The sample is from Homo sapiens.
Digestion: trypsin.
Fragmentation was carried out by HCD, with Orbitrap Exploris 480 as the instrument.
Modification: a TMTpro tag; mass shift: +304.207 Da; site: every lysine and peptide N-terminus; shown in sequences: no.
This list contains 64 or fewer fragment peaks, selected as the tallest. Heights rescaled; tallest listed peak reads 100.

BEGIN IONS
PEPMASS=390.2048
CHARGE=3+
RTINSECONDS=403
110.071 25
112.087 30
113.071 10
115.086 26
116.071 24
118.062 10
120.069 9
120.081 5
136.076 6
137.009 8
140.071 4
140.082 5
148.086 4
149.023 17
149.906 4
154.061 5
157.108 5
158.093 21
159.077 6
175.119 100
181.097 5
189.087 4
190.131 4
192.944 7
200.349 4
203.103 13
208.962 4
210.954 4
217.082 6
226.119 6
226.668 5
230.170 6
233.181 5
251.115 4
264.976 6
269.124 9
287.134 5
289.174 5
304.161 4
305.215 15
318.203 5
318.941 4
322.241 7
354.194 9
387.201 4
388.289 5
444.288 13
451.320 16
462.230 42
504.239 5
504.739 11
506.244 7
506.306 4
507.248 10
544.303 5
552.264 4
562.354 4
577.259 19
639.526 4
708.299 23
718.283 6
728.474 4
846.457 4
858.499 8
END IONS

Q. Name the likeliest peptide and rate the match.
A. RMDASER (0.98)

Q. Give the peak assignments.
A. immonium R-NH3 112.087, y1-H2O 157.108, y1-NH3 158.093, y1 175.119, y2-NH3 287.134, y2 304.161, tag ion 305.215, b3++ 354.194, y4 462.230, y5 577.259, y6 708.299

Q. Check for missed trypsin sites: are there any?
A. Uncut after R1; total 1.

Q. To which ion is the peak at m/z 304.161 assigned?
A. Peak at m/z 304.161, assigned y2: the last 2 residues (ER), charge 1+.